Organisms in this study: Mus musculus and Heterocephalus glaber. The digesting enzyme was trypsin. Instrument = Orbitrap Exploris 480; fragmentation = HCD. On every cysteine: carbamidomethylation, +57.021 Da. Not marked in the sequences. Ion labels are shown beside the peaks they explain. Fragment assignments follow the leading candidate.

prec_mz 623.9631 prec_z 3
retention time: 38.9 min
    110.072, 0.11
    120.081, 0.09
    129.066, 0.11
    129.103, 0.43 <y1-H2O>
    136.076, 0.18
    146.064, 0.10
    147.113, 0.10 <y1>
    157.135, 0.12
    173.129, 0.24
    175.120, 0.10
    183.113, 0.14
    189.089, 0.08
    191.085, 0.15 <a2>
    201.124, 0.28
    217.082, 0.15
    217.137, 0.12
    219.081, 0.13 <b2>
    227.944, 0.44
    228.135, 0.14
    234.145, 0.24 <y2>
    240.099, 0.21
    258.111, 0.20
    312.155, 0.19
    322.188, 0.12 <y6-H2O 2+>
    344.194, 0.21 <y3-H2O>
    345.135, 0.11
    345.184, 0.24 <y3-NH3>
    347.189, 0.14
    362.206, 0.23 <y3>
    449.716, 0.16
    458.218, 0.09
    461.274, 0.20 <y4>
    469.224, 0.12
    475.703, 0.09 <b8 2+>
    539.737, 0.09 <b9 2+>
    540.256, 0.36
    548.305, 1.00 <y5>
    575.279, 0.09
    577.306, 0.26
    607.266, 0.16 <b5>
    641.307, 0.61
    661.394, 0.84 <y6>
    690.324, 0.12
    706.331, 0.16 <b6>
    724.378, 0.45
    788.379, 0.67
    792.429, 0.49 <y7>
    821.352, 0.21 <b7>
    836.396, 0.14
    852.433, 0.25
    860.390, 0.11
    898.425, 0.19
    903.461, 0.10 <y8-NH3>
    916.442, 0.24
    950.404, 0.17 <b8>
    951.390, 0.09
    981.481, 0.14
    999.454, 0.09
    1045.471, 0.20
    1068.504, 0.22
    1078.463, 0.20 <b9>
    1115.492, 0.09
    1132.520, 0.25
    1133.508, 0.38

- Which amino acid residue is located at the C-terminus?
  Lysine, i.e. K.

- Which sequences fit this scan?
  MSMKEVDEQMLSVQSK [0.99]

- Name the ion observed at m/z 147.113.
  At m/z 147.113: y1, corresponding to the last residue (K), charge 1+.